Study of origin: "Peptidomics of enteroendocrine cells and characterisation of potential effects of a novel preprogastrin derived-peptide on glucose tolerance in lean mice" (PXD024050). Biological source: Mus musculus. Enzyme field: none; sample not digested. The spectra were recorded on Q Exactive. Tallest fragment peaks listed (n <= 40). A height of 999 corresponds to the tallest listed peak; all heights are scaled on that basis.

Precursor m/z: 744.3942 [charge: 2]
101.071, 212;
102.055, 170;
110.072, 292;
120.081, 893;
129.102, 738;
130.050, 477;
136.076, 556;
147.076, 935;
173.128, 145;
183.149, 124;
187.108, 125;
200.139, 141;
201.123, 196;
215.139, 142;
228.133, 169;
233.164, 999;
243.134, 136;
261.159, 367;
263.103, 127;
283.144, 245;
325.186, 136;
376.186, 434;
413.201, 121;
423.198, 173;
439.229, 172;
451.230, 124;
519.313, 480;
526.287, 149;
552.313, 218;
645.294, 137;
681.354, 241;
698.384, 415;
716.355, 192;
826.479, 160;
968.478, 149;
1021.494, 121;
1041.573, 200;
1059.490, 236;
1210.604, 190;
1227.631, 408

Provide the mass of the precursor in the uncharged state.
Neutral mass = 2 × (m/z − 1.00728) = 1486.774 Da.

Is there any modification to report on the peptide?
None.

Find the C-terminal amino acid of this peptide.
It is glutamine (Q).

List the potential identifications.
IFDANTKPNLNLQ - 0.99

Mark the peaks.
ion	m/z
immonium Q	101.071
immonium F	120.081
y1-NH3	130.050
y1	147.076
int(NL-CO)	200.139
int(NL)	228.133
a2	233.164
y2-NH3	243.134
b2	261.159
int(FD)	263.103
int(PNL)	325.186
b3	376.186
int(PNLN)	439.229
int(PNLNL)	552.313
b6-NH3	645.294
y6-NH3	681.354
y6	698.384
y7	826.479
y9	1041.573
y11	1227.631

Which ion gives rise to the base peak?
m/z 233.164 = a2; the first 2 residues (IF), charge 1+, minus CO.

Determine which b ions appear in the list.
b2 and b3.